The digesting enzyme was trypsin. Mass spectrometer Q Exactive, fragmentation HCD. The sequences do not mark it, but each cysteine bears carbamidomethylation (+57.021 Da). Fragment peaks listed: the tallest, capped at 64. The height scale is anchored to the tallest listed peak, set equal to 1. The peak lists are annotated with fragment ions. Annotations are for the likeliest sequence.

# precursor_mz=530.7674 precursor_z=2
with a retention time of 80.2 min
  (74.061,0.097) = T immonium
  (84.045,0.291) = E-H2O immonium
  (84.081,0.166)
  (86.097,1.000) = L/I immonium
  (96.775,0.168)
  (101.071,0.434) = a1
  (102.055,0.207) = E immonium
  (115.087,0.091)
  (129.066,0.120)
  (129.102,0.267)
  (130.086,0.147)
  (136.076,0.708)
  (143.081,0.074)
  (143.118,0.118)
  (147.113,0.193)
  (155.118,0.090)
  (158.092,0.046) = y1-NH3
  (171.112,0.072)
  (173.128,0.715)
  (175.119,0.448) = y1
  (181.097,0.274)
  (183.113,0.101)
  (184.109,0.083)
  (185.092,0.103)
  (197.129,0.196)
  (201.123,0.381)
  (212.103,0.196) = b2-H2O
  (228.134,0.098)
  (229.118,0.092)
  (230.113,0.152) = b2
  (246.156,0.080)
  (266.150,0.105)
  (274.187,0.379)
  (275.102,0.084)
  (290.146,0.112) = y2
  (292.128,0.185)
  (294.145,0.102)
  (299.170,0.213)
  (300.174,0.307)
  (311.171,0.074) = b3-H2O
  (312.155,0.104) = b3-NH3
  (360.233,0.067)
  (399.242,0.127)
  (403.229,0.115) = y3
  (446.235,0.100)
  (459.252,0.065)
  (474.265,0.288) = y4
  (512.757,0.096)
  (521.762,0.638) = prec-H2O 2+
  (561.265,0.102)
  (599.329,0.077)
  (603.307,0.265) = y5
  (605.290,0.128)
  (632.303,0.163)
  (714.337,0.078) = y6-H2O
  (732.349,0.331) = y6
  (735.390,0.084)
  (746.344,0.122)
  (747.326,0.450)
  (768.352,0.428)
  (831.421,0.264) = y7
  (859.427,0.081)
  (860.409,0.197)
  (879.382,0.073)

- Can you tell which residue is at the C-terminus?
  Arginine (R).

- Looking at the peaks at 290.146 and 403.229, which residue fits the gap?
  The step is 113.083; leucine or isoleucine (L/I) has residue mass 113.084 and matches it.

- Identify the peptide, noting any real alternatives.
  QTVEEAIDR (0.99)